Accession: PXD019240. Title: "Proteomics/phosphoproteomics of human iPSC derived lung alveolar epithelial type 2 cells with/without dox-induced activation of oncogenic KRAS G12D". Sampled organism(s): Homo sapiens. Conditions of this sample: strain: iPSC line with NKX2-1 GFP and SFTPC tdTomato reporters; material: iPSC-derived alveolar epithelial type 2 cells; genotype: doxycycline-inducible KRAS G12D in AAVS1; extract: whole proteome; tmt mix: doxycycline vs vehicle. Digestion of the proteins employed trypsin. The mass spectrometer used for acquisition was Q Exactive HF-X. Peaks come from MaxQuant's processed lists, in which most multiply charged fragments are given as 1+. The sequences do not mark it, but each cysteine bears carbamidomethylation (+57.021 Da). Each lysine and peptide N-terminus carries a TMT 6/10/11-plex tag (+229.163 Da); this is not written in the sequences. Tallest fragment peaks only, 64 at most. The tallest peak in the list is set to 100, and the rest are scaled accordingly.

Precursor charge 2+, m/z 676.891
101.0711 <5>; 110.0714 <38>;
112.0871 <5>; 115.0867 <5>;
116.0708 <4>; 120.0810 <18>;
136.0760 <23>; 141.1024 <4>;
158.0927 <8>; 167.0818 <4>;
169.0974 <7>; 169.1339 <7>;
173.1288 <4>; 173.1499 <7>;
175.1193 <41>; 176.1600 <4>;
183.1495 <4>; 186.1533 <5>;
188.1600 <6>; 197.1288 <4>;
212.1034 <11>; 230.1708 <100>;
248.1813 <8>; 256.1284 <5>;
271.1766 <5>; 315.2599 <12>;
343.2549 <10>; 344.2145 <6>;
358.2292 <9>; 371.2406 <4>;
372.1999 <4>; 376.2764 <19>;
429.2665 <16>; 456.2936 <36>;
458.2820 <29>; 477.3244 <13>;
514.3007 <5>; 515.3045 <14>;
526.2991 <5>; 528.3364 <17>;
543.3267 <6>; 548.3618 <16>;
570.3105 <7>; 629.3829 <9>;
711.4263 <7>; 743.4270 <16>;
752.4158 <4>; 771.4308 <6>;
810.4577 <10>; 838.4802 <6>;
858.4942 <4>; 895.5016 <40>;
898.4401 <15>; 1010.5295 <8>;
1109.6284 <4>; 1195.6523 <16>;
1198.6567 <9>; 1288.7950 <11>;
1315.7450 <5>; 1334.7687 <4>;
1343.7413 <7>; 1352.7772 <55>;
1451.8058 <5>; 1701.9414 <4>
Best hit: IDGPPTPASLR (99%)
Calculated mass: 1351.7663 Da | Explained intensity: 44% | Backbone bonds with an ion: 5 of 10 | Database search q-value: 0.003
Annotated peaks: whole tag = 230.1708; p = 1352.7772; y_1 = 175.1193; y_9 = 895.5016; b_2 = 458.2820; b_3 = 515.3045; a_1 = 315.2599; b_1 = 343.2549; b_6 = 810.4577; y_10 = 1010.5295; y_1-NH3 = 158.0927; y_8 = 838.4802; y_5 = 543.3267; internal PAS = 256.1284; y_5-NH3 = 526.2991; imm. R-NH3 = 112.0871; y_2-NH3 = 271.1766